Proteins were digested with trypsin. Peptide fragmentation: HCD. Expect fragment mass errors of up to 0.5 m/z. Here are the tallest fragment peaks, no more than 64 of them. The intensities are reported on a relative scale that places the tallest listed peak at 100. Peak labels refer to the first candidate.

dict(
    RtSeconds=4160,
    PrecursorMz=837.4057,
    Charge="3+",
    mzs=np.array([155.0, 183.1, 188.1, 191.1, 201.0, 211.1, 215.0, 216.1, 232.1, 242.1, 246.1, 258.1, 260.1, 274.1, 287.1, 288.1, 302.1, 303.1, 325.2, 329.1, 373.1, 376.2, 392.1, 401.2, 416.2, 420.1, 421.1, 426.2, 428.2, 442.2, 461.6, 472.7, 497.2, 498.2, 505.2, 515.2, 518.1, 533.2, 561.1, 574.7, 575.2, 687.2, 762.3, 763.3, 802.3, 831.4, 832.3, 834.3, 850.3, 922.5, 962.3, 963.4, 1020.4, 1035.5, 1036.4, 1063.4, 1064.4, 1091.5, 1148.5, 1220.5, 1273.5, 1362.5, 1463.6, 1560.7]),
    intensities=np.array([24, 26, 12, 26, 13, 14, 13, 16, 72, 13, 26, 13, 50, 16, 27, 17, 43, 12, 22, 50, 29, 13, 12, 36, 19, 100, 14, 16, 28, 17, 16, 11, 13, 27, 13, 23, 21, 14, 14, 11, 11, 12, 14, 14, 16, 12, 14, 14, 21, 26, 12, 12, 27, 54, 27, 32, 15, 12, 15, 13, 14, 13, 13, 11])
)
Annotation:
y3: 376.2
y4: 505.2
y7: 850.3
y8: 963.4
y9: 1020.4
y10: 1091.5
y11: 1220.5
y13: 1362.5
b6^2: 325.2
b7: 762.3
b8: 922.5
b8^2: 461.6
b9: 1035.5
b9^2: 518.1
b10: 1148.5
b10^2: 574.7
y2-NH3: 258.1
y7-H2O: 832.3
b9 M+1: 1036.4
Top candidate: HPDPTTLC(+57.02)LIAAEAGLSEEETQK
ID confidence: 99%
Modified residues: carbamidomethylation on C8
Molecular formula: C106H172N28O40S
Monoisotopic mass: 2509.2006 Da
Explained intensity: 26%
Backbone bonds with an ion: 12 of 22
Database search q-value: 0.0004
Observed mass: 2509.195 Da
Order taken from the database: H1-T6, S17-E19, T21-K23